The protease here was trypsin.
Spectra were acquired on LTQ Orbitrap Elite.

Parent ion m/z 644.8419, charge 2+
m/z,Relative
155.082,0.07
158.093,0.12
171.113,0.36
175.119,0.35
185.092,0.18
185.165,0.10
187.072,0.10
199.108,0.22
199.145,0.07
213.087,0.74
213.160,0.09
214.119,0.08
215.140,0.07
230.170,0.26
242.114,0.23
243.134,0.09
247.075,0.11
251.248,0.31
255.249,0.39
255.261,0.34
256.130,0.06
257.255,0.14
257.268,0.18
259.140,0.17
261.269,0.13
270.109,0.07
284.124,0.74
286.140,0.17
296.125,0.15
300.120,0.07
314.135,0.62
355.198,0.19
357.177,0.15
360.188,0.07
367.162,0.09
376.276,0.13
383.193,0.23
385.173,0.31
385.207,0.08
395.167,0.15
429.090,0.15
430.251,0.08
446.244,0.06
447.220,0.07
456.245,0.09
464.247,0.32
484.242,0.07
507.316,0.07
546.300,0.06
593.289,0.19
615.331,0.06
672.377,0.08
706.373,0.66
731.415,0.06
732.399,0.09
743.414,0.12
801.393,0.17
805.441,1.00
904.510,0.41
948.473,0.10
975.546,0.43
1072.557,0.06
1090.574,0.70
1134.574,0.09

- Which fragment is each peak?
  175.119 y1 +R | 464.247 y4 +STT | 593.289 y5 +E | 706.373 y6 +I | 805.441 y7 +V | 904.510 y8 +V | 975.546 y9 +A | 1090.574 y10 +D | 199.108 b2 +TP | 314.135 b3 +D | 385.173 b4 +A | 484.242 b5 +V | 158.093 y1-NH3 | 259.140 y2-NH3 | 360.188 y3-NH3 | 447.220 y4-NH3 | 1072.557 y10-H2O | 296.125 b3-H2O | 367.162 b4-H2O | 171.113 a2 | 286.140 a3 | 357.177 a4 | 456.245 a5 | 185.092 int. PD-CO | 185.165 int. VI-CO | 187.072 int. DA | 199.145 int. VV | 213.087 int. PD | 213.160 int. VI | 215.140 int. IE-CO | 243.134 int. IE | 284.124 int. PDA | 383.193 int. PDAV | 385.207 int. DAVV

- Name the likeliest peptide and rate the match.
  TPDAVVIESTTR (secure, 99%)

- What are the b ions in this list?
  b2, b3, b4 and b5.

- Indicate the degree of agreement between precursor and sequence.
  Referenced to the computed m/z of 644.8408, the error is +1.7 ppm.